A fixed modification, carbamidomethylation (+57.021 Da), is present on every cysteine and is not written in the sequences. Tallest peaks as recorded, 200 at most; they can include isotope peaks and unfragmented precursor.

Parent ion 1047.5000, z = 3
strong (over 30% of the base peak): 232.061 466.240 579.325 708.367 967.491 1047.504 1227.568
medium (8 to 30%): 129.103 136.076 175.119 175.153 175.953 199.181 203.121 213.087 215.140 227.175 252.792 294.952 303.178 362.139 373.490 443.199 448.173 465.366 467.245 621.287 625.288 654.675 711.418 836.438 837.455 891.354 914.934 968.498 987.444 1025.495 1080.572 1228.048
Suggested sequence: LLTEMVMSHSQGGAAAGSSEDLMKELYQR as its M+1 isotope [85%]; else something else [15%]
Mods: none | Theoretical neutral mass: 3138.4784 Da | Matched intensity: 36% | Bonds covered: 6 of 28 | Protein: ADP-ribosylation factor-binding protein GGA1 (GGA1, Q9UJY5) | Protein positions: 227-255 | Organism: Homo sapiens | Order not fixed by the main ion series: T3-K24
Fragment matches:
m/z 136.076: Imm-Y
m/z 175.119: y1
m/z 199.181: a2
m/z 215.140: int. LT
m/z 227.175: b2
m/z 303.178: y2
m/z 362.139: int. TEM
m/z 466.240: y3
m/z 467.245: y3 isotope
m/z 579.325: y4
m/z 708.367: y5

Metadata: Species: Homo sapiens. The proteins underwent trypsin digestion. Precursors were fragmented using HCD.